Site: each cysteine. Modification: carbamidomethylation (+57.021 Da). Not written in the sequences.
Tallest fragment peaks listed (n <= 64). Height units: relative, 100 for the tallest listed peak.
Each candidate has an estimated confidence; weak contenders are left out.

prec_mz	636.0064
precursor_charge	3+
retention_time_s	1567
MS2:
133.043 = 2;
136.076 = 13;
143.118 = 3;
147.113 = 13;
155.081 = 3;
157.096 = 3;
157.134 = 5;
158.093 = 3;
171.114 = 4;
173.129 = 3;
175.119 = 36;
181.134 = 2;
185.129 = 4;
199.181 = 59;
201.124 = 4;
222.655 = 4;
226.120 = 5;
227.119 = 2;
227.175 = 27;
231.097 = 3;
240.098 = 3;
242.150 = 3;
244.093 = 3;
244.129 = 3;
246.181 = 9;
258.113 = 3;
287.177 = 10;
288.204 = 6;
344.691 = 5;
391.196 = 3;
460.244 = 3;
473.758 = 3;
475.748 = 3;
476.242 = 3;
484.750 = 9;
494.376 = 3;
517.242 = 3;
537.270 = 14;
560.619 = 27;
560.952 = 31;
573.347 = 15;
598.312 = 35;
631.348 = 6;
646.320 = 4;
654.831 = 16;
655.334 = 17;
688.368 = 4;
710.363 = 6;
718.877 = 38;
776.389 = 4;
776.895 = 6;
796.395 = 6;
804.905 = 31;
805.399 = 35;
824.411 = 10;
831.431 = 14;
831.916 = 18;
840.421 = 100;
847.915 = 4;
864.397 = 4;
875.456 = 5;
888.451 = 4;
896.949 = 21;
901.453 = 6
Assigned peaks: 136.076 is Y immonium, 157.134 is int. LA-28, 158.093 is y(1)-17, 175.119 is y(1), 185.129 is int. LA, 199.181 is a(2), 222.655 is y(3)(2+), 227.175 is b(2), 231.097 is int. TE, 242.150 is int. LAG, 244.093 is int. AGD, 244.129 is int. DK, 287.177 is y(4)(2+), 344.691 is y(5)(2+), 391.196 is int. NYI, 560.619 is y(14)(3+), 560.952 is y(14)(3+) M+1, 573.347 is y(4), 598.312 is y(15)(3+), 646.320 is y(10)-17(2+), 654.831 is y(10)(2+), 655.334 is y(10)(2+) M+1, 688.368 is y(5), 710.363 is y(11)-17(2+), 718.877 is y(11)(2+), 776.389 is y(12)(2+), 776.895 is y(12)(2+) M+1, 796.395 is y(13)-17(2+), 804.905 is y(13)(2+), 805.399 is y(13)(2+) M+1, 831.916 is y(14)-17(2+), 840.421 is y(14)(2+), 875.456 is b(8), 888.451 is y(15)-17(2+)
Shortlist:
1. ILAGDKNYITEDELRR - confident, 99%
Calculated mass: 1904.9956 Da
Precursor error: +0.9 ppm
Source protein: Alpha-actinin-1 (Actn1, Q7TPR4)
Species: Mus musculus
Observed mass: 1904.997 Da
Residues the ladder does not order: N7-Y8, I9-E11, L14-R15

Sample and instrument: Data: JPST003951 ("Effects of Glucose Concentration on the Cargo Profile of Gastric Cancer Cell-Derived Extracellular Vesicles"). Sample species: Mus musculus. Sample details: strain: GAN-KP gastric cancer cells; material: extracellular vesicles from conditioned medium. The peptides come from proteins digested with trypsin. Measured on Q Exactive.